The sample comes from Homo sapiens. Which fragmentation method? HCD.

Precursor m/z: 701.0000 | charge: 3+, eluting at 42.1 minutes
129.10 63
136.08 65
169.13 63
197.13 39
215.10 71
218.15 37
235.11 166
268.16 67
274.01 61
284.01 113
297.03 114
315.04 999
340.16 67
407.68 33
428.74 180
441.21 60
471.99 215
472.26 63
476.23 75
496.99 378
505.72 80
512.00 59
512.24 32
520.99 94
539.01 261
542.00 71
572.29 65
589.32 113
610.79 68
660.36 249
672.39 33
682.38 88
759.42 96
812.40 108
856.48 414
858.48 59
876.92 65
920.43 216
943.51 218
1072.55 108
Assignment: ATPNQTAC[Carbamidomethyl]NAESPVALEEAK
P(correct): 0.99
Not ruled out: none
PTMs: carbamidomethylation on C8 | Molecular formula: C86H141N25O34S | Calculated mass: 2099.9793 Da | Backbone bonds with an ion: 10 of 19 | From protein: Protein HEXIM2 (HEXIM2, Q96MH2) | Protein positions: 3-22 | Organism: Homo sapiens | Residues the ladder does not order: A1-Q5, T6-N9, A19-K20
Ion assignments: y8 = 856.48 | y6 = 660.36 | y9 = 943.51 | y8^2+ = 428.74 | y5 = 589.32 | y10 = 1072.55 | y7 = 759.42 | y4 = 476.23 | internal-PNQ = 340.16 | internal-PVA = 268.16 | y11^2+ = 572.29 | y9^2+ = 472.26 | y1-18 = 129.10 | internal-TPNQ = 441.21 | y2 = 218.15 | b5 = 512.24